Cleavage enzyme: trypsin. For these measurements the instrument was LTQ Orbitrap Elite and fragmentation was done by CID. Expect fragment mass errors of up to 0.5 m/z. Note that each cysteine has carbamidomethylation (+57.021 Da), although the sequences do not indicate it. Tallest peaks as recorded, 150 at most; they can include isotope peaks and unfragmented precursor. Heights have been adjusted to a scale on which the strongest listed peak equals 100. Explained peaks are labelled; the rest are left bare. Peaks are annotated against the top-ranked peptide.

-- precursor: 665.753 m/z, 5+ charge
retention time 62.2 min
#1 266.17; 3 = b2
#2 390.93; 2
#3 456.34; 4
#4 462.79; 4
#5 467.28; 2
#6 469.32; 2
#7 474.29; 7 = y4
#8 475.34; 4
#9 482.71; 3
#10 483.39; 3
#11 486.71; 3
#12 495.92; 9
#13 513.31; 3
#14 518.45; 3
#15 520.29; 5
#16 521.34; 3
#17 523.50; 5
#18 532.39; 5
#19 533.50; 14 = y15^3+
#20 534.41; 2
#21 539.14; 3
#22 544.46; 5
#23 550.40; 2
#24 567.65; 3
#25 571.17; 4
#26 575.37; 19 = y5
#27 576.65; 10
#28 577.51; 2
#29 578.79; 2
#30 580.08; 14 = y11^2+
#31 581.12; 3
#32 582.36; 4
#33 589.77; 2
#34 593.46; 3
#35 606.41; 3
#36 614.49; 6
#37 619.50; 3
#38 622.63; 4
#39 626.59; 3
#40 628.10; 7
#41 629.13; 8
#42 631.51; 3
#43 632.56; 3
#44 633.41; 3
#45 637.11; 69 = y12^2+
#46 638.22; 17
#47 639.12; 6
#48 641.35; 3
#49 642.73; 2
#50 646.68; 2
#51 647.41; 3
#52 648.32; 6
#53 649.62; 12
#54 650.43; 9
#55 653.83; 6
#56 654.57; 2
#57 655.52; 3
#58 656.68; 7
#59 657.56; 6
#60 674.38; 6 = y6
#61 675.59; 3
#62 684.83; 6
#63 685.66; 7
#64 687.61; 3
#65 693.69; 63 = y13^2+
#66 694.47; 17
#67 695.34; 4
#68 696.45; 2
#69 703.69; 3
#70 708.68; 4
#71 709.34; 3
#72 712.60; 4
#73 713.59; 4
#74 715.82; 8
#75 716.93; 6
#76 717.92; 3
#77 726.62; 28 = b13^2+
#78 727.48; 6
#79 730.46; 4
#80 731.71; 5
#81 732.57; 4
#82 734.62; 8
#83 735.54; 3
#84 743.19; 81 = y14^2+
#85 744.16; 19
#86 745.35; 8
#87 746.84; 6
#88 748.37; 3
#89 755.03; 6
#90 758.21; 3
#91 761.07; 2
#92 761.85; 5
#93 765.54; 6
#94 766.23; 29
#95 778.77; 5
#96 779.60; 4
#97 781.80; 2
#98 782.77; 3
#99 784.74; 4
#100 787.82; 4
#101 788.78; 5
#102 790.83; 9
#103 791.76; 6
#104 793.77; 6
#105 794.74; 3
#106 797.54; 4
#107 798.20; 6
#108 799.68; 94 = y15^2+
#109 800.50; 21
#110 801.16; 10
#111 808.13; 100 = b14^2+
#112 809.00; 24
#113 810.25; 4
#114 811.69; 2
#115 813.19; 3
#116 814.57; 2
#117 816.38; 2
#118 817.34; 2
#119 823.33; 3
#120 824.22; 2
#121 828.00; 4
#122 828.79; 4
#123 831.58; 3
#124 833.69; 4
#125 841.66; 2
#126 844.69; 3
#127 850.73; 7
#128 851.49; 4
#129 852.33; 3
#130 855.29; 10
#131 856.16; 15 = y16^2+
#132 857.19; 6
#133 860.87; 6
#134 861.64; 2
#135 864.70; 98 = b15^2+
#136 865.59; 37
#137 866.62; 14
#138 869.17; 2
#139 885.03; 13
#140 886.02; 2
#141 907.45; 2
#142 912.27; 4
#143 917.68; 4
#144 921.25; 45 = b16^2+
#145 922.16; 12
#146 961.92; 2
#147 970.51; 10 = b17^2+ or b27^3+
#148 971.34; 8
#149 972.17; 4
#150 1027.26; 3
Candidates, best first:
1. HKAEYTPHVDTGDYIIVLNADKVAVTGNKR, confident
Modified residues: none; Formula: C147H234N42O46; Calculated monoisotopic mass: 3323.7262 Da; Intensity explained: 48%; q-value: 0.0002; Neutral mass: 3323.729 Da; Order not fixed by the main ion series: H1-K2, A3-D13, A20-A24, G27-R30